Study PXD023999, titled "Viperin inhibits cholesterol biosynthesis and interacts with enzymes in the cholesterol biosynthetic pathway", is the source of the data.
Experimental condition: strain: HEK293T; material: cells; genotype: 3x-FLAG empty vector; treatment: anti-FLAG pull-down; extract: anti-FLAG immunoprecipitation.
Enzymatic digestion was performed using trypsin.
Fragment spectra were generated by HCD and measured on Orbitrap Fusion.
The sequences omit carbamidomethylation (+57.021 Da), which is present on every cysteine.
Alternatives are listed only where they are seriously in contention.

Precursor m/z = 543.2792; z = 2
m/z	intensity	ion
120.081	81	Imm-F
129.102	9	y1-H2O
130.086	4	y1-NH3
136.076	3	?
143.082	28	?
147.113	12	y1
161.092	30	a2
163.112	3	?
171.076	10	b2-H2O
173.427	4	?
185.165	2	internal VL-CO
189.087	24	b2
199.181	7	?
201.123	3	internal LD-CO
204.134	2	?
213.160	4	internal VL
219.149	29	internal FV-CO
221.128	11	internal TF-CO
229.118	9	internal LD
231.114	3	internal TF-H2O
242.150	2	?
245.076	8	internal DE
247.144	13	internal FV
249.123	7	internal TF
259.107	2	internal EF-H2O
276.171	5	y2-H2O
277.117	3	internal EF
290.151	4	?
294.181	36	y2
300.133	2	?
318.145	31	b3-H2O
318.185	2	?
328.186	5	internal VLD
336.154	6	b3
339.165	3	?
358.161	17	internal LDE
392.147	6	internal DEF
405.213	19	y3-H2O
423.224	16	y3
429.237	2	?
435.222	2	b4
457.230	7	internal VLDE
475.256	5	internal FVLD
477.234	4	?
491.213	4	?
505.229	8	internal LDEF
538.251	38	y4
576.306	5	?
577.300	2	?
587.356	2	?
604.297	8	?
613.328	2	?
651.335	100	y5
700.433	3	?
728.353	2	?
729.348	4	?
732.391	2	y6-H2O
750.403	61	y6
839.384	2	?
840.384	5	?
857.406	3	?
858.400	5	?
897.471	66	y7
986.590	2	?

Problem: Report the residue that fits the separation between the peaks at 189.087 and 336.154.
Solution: Between the peaks lies a gap of 147.067, matching phenylalanine (F), for which the residue mass is 147.068.

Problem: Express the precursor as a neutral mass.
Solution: Applying (m/z − 1.00728) × 2 yields 1084.544 Da.

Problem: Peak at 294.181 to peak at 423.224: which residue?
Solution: Gap 129.043: glutamate (E), residue mass 129.043.

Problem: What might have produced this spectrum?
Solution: STFVLDEFK (prob. 0.99)

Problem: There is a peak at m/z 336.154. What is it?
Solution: At m/z 336.154 the ion is b3, which denotes the first 3 residues (STF), charge 1+.

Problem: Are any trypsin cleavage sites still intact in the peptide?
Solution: Count: 0.

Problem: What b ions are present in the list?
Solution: b2, b3 and b4.